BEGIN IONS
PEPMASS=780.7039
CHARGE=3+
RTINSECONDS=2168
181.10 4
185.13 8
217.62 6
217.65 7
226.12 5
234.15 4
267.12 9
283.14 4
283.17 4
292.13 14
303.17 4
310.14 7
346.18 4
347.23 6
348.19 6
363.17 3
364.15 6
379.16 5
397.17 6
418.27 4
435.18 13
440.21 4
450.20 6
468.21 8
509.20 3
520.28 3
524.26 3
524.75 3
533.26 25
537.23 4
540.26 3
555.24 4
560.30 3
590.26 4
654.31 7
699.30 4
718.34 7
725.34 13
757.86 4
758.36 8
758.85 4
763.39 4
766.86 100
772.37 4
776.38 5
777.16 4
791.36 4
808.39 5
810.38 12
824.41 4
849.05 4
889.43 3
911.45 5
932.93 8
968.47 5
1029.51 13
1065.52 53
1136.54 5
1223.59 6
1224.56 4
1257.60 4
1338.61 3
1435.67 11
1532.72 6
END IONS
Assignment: IAYQSSASPPDSAPGSVANGHGGGR
Conf.: secure
Modifications: none
Elemental formula: C97H150N32O36
Monoisotopic mass: 2339.0890 Da
Error: +0.4 ppm
Precursor neutral mass: 2339.090 Da
Stretches of unproven order: I1-A2, S6-A7, G20-H21, G22-R25
Annotation:
346.18	y4
540.26	y6
654.31	y7
725.34	y8
363.17	y8^2+
824.41	y9
911.45	y10
968.47	y11
1065.52	y12
533.26	y12^2+
1136.54	y13
1223.59	y14
1338.61	y15
1435.67	y16
718.34	y16^2+
1532.72	y17
766.86	y17^2+
810.38	y18^2+
889.43	y20^2+
932.93	y21^2+
185.13	b2
348.19	b3
808.39	b8
524.26	y12-H2O^2+
524.75	y12-NH3^2+
757.86	y17-H2O^2+
758.36	y17-NH3^2+
791.36	b8-NH3
226.12	int. APG
292.13	int. YQ
310.14	int. PPD
379.16	int. YQS
397.17	int. SPPD
450.20	int. AYQS
468.21	int. PPDSA

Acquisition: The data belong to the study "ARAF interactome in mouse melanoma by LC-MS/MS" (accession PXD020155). The sample material stems from Mus musculus. Experimental condition: strain: NRAS-mutated mouse melanoma cells; material: cultured melanoma cells; medium: HAM F-12 with 10% fetal bovine serum; extract: anti-ARAF immunoprecipitation, on-bead tryptic digest. The proteins were cleaved with trypsin. Spectra were recorded on Q Exactive HF-X using HCD fragmentation.